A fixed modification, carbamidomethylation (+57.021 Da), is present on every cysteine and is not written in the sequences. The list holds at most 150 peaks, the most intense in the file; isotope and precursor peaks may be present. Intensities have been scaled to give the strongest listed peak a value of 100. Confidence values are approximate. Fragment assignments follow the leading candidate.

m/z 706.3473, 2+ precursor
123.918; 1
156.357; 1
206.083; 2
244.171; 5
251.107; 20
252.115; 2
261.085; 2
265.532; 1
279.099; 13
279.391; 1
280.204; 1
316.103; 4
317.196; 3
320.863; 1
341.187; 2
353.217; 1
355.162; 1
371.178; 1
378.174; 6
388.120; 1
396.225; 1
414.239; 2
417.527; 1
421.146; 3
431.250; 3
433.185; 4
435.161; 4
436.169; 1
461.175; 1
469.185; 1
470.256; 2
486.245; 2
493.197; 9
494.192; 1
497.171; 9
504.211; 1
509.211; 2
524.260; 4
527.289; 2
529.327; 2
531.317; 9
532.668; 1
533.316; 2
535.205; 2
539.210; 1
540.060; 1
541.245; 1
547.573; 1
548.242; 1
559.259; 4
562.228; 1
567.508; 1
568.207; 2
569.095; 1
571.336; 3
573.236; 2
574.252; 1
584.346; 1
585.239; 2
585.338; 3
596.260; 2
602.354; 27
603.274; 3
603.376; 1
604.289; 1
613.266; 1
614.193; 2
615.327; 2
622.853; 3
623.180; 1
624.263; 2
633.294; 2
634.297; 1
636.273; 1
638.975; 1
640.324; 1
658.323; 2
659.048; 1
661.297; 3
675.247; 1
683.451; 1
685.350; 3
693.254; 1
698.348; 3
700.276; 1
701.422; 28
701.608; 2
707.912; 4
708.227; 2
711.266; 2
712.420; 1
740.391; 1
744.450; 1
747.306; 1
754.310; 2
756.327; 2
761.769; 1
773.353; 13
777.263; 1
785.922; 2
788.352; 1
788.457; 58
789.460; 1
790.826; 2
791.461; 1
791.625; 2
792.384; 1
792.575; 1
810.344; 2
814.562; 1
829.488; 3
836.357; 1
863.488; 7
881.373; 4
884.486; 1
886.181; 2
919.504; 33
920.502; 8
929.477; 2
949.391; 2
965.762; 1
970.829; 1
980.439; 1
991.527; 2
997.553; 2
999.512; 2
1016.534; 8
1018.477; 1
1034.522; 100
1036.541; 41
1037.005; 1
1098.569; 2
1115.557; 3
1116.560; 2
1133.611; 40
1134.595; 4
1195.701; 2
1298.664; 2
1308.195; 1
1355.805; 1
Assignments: y2 = 244.17 | a2 = 251.11 | b2-H2O = 261.09 | b2 = 279.10 | b3 = 378.17 | y4-H2O = 414.24 | b4 = 493.20 | internal-YVDM = 509.21 | y5 = 531.32 | y6-H2O = 584.35 | y6 = 602.35 | y12-NH3++ = 640.32 | b6-H2O = 693.25 | y7 = 701.42 | b6 = 711.27 | y8 = 788.46 | y8 13C = 789.46 | b7 = 810.34 | b8 = 881.37 | y9 = 919.50 | y9 13C = 920.50 | b9 = 980.44 | y10 = 1034.52 | y11 = 1133.61
Possible identities:
- DYVDMSVAVSTPK | 99%
Mods: none | Precursor error: +7.1 ppm | Matched intensity: 59% | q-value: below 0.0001 | Order not fixed by the main ion series: D1-Y2, S10-T11, P12-K13

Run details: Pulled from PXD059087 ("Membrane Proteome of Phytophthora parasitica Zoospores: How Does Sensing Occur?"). Sample from Phytophthora nicotianae. Experimental condition: material: zoospore flagella membrane fraction; time: zoospore stage; medium: V8 liquid medium, then 2% water agar for 7 days, zoospores released in water; extract: membrane-enriched (Mem-PER), SDS-PAGE gel band in-gel tryptic digest. Proteins were cut into peptides with trypsin. The instrument was timsTOF Pro.